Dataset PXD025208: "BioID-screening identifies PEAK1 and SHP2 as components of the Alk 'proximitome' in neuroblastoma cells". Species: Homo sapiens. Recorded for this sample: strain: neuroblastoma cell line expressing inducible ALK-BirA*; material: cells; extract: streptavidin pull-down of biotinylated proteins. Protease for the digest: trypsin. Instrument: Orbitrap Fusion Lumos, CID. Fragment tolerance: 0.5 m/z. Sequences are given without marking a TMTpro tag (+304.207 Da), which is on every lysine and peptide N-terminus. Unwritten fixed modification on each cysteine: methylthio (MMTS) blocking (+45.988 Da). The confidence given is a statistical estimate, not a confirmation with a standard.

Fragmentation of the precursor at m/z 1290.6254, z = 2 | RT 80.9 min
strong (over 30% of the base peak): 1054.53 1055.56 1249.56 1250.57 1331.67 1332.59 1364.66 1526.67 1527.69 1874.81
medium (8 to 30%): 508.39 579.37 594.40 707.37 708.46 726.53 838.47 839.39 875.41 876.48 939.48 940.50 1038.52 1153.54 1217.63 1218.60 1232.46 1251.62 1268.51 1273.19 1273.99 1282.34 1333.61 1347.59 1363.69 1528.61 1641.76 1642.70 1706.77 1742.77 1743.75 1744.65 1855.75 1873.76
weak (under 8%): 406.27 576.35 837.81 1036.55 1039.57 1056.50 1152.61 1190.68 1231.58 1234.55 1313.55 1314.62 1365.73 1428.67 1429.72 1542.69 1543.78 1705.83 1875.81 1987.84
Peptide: TSTIMTDYNPNYCFAGK (near certain)
Calculated mass: 2579.2355 Da
Source protein: ALK tyrosine kinase receptor (ALK, Q9UM73)
Location: 1085-1101
Species: Homo sapiens
Precursor neutral mass: 2579.236 Da
Stretches of unproven order: S2-T3, G16-K17
Labelled peaks:
b1+ 406.27
y2+ 508.39
b3-H2O+ 576.35
y3+ 579.37
b3+ 594.40
b4+ 707.37
y4+ 726.53
b5+ 838.47
b5+ 13C 839.39
y5+ 875.41
y5+ 13C 876.48
b6+ 939.48
b6+ 13C 940.50
b7-H2O+ 1036.55
y6+ 1038.52
y6+ 13C 1039.57
b7+ 1054.53
b7+ 13C 1055.56
y7+ 1152.61
b8+ 1217.63
b8+ 13C 1218.60
y8-H2O+ 1231.58
y8+ 1249.56
b9-H2O+ 1313.55
b9+ 1331.67
y9+ 1363.69
b10+ 1428.67
b10+ 13C 1429.72
y10+ 1526.67
b11+ 1542.69
y11+ 1641.76
b12+ 1705.83
y12+ 1742.77
y13-H2O+ 1855.75
y13+ 1873.76